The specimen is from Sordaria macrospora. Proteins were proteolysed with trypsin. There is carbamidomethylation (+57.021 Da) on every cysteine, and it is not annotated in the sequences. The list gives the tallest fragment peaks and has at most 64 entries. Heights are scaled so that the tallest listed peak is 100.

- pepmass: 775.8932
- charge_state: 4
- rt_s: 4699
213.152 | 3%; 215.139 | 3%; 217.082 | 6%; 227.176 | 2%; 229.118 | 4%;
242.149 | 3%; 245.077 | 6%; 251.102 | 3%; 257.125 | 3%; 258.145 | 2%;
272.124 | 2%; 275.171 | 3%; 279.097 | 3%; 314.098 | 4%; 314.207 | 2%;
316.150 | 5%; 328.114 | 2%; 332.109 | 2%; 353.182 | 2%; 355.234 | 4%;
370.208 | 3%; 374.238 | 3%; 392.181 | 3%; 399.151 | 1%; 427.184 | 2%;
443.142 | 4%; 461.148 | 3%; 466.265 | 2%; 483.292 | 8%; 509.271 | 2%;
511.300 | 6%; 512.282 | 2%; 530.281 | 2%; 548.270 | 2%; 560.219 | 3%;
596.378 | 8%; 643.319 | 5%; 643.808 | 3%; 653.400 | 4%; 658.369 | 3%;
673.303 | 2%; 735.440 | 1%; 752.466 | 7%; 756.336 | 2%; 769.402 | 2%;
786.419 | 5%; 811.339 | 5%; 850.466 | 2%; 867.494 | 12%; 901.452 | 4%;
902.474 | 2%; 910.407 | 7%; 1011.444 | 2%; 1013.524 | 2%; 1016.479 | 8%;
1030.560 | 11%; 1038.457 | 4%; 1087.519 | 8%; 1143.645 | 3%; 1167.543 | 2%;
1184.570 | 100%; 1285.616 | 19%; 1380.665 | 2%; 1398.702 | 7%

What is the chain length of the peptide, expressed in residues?
The peptide is 27 residues long.

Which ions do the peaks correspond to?
y2 = 275.171; y3 = 374.238; y4 = 511.300; y5 = 658.369; y6 = 786.419; y7 = 901.452; y8 = 1016.479; y9 = 1087.519; y10 = 1184.570; y11 = 1285.616; y11^2 = 643.319; y12 = 1398.702; b2 = 227.176; b3 = 355.234; b4 = 483.292; b5 = 596.378; b6 = 653.400; b7 = 752.466; b8 = 867.494; b9 = 1030.560; b10 = 1143.645; y2-NH3 = 258.145; y6-NH3 = 769.402; y10-NH3 = 1167.543; b4-NH3 = 466.265; b7-NH3 = 735.440; b8-NH3 = 850.466; b9-NH3 = 1013.524; int. LT = 215.139; int. ES = 217.082; int. ID = 229.118; int. LQ = 242.149; int. DE = 245.077; int. DY-CO = 251.102; int. QQ = 257.125; int. GVD = 272.124; int. DY = 279.097; int. DES-H2O = 314.098; int. VLT = 314.207; int. SEV = 316.150; int. DES = 332.109; int. LQQ = 370.208; int. DYI = 392.181; int. PADD = 399.151; int. DESE = 461.148

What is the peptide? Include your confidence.
ILQQLGVDYIDESEVLTPADDQFHVQK
Certainty: 99%

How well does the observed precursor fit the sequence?
The calculated m/z equals 775.8923; accordingly, the error equals +1.2 ppm.

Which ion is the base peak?
m/z 1184.570 is identified as y10, representing the last 10 residues (PADDQFHVQK), charge 1+.

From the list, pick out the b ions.
b2, b3, b4, b5, b6, b7, b8, b9 and b10.